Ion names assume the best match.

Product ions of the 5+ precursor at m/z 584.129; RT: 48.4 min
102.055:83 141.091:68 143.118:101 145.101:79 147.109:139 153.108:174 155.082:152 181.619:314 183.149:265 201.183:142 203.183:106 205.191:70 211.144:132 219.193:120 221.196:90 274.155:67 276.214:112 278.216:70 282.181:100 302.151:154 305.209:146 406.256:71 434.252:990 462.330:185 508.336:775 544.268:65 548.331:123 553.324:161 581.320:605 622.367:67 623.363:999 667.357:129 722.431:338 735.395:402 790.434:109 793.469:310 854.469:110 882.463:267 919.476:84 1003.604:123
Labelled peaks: 102.055 immonium E, 155.082 internal PG, 183.149 internal PL-CO, 211.144 internal PL, 282.181 internal PLA, 302.151 internal FPG, 305.209 whole tag, 406.256 a1, 434.252 b1, 548.331 internal K[iTRAQ8plex]D, 553.324 a2, 581.320 b2, 623.363 y2, 722.431 y3, 735.395 b4, 790.434 internal NQK[iTRAQ8plex]D, 793.469 y4, 854.469 a5, 882.463 b5, 1003.604 y6
Best candidate: [iTRAQ8plex]-EFPGFLENQK[iTRAQ8plex]DPLAVD[Carbamidomethyl]K[iTRAQ8plex]
Certainty: 90%
Modifications: an iTRAQ 8-plex tag on the N-terminus, an iTRAQ 8-plex tag on K10, carbamidomethylation on D16 and an iTRAQ 8-plex tag on K17
Formula: C112[13C]21H210N31[15N]3O38
Share of listed intensity explained: 66%

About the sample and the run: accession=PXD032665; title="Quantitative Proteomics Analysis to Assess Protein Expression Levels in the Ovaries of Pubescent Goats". This one is from Capra hircus. Sample conditions: strain: Anhui white goat; material: ovary; itraq mix: prepubertal and pubertal ovaries. Digest: trypsin. The instrument was Q Exactive HF.